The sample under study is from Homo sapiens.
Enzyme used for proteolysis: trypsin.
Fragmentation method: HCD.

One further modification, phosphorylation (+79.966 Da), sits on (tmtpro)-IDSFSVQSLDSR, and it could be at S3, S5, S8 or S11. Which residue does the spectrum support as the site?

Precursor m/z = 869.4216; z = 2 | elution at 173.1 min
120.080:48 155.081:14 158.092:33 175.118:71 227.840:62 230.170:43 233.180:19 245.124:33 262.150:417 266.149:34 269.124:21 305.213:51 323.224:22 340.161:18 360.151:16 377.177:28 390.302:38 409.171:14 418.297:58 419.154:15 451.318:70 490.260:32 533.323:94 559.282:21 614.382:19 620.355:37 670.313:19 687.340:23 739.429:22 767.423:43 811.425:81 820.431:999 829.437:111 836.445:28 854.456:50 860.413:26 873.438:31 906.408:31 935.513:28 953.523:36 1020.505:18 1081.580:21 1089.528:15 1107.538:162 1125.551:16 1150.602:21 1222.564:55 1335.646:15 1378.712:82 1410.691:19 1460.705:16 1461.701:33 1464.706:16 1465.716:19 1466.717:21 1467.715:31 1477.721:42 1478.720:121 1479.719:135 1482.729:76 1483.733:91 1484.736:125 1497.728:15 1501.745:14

Ion evidence (b5 at 854.456, b6 at 953.523 and b7 at 1081.580) fits S8, not S5. Supporting ion data: y2 at 262.150, y3 at 377.177 and y4 at 490.260. Fit: S8, not S11. A fit to b3 at 620.355, b4 at 767.423 and b5 at 854.456 is obtained with S8 and not with S3. The modification is assigned to S8: (tmtpro)-IDSFSVQS(ph)LDSR.

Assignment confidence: 0.99
Identified fragments: 120.080 F immonium, 158.092 y1-NH3, 175.118 y1, 245.124 y2-NH3, 262.150 y2, 305.213 cleaved tag, 360.151 y3-NH3, 377.177 y3, 390.302 a1, 418.297 b1, 490.260 y4, 533.323 b2, 559.282 y5-H3PO4, 620.355 b3, 687.340 y6-H3PO4, 739.429 a4, 767.423 b4, 820.431 p-H3PO4++, 836.445 b5-H2O, 854.456 b5, 860.413 p-H2O++, 873.438 y8-H3PO4, 935.513 b6-H2O, 953.523 b6, 1020.505 y9-H3PO4, 1081.580 b7, 1107.538 y10-H3PO4, 1150.602 b8-H3PO4, 1222.564 y11-H3PO4, 1378.712 b10-H3PO4